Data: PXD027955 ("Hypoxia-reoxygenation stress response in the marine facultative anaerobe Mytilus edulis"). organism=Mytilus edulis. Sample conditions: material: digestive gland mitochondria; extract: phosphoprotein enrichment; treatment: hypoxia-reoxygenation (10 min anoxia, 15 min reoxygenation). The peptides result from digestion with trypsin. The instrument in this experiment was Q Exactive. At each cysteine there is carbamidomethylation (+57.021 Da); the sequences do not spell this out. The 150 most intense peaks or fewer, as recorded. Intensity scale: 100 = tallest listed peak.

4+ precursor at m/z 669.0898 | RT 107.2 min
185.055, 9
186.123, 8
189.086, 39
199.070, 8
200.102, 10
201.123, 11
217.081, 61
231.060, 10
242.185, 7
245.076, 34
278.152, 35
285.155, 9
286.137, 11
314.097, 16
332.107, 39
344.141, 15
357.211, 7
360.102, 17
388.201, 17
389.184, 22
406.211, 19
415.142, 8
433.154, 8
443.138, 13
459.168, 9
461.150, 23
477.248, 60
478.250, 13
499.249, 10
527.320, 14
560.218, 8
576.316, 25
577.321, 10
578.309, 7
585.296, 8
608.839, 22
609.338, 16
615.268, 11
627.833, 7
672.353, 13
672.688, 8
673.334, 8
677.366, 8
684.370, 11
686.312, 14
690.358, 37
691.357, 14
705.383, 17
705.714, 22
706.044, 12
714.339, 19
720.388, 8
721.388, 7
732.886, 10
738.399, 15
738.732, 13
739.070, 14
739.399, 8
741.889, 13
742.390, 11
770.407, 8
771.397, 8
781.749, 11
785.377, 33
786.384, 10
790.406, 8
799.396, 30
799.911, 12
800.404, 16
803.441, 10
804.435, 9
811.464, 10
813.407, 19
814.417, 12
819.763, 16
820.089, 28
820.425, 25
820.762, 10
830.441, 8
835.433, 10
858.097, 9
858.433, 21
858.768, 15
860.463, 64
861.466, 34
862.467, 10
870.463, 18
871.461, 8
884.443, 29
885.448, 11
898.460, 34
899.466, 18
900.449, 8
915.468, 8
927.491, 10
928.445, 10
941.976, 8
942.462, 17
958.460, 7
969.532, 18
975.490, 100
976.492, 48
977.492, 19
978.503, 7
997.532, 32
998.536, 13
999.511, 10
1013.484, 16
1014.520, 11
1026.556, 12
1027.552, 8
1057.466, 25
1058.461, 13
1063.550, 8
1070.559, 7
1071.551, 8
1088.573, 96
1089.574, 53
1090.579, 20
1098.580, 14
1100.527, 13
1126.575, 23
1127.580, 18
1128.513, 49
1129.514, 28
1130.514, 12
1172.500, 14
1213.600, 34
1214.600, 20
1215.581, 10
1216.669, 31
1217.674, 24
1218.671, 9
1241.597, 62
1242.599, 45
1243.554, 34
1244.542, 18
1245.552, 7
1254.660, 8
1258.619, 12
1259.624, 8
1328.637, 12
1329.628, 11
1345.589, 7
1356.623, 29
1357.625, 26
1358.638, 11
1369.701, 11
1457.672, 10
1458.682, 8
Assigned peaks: y2 278.152 | y3 406.211 | y4 477.248 | y5 576.316 | y6 690.358 | y7 803.441 | y8 860.463 | y9 975.490 | y10 1088.573 | y11 1216.669 | y11^2 608.839 | y18^3 672.353 | y19^3 705.383 | y20^3 738.399 | y22^3 819.763 | y23^3 858.097 | b2 217.081 | b3 332.107 | b4 461.150 | b5 560.218 | b13 1457.672 | b22^3 799.396 | y3-H2O 388.201 | y3-NH3 389.184 | y6-NH3 673.334 | y9-NH3 958.460 | y10-H2O 1070.559 | y10-NH3 1071.551 | y18-NH3^2 999.511 | y20-NH3^2 1098.580 | b2-H2O 199.070 | b3-H2O 314.097 | b4-H2O 443.138 | a2 189.086 | a4 433.154 | int(AQ) 200.102 | int(DD) 231.060 | int(IK) 242.185 | int(DE) 245.076 | int(GLN) 285.155 | int(LDG) 286.137 | int(DEV) 344.141 | int(KLD) 357.211 | int(DDE) 360.102 | int(DDEV) 459.168 | y4+i 478.250 | y5+i 577.321 | y11^2+i 609.338 | y18^3+i 672.688 | y6+i 691.357 | y19^3+i 705.714 | y19^3+2i 706.044 | y20^3+i 738.732 | y20^3+2i 739.070 | y20^3+3i 739.399 | y23^3+i 858.433 | y23^3+2i 858.768 | y8+i 861.466 | y8+2i 862.467 | y9+i 976.492 | y9+2i 977.492 | y9+3i 978.503 | y10+i 1089.574 | y10+2i 1090.579 | y11+i 1217.674 | y11+2i 1218.671 | b13+i 1458.682
Best match: TDDEVVAREEEAIKLDGLNVAQMK (confident)
Modifications: none | Chemical formula: C112H189N31O42S | Precursor error: -1.0 ppm | Share of listed intensity explained: 53% | Bonds covered: 16 of 23 | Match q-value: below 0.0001 | From protein: HSP90B (MEDL_30204, A0A8S3S5L7) | Protein positions: 46-69 | Neutral mass: 2672.330 Da